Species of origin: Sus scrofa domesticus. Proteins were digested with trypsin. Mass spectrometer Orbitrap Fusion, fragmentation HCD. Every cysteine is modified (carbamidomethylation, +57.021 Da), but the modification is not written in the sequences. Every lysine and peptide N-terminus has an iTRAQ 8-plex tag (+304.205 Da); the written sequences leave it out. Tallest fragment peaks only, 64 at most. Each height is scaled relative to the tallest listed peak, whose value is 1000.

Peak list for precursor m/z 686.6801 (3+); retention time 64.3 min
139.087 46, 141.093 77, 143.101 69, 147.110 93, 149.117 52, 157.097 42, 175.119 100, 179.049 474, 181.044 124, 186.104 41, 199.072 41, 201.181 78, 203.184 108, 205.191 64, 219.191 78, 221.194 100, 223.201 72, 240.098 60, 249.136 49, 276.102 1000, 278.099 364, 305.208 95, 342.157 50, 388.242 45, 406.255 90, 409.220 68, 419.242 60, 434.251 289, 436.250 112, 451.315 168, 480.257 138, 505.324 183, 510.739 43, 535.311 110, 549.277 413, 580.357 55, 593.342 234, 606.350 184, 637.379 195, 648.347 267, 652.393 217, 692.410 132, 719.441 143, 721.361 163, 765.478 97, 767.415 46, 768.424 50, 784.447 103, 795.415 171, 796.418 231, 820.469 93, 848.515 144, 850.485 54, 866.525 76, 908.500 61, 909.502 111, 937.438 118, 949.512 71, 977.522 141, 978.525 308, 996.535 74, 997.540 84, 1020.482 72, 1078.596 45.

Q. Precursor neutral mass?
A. Neutral mass = 3 × (m/z − 1.00728) = 2057.018 Da.

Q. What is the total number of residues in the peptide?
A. Number of residues: 16.

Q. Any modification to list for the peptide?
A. Negative.

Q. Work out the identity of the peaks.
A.
175.119 y1
409.220 y3
480.257 y4
593.342 y5
692.410 y6
820.469 y7
937.438 b6
949.512 y8
1020.482 b7-H2O

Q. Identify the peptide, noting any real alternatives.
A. ETADTDTAEQVIASFR
Chance of being right: 0.99

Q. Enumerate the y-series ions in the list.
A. y1, y3, y4, y5, y6, y7 and y8.

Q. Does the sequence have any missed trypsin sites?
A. No missed sites.

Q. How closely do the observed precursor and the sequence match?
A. The m/z calculates to 686.6813, so the error is -1.7 ppm.

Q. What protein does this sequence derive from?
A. F-actin cross-linking protein (ACTN2, F1RHL9), residues 821 to 836.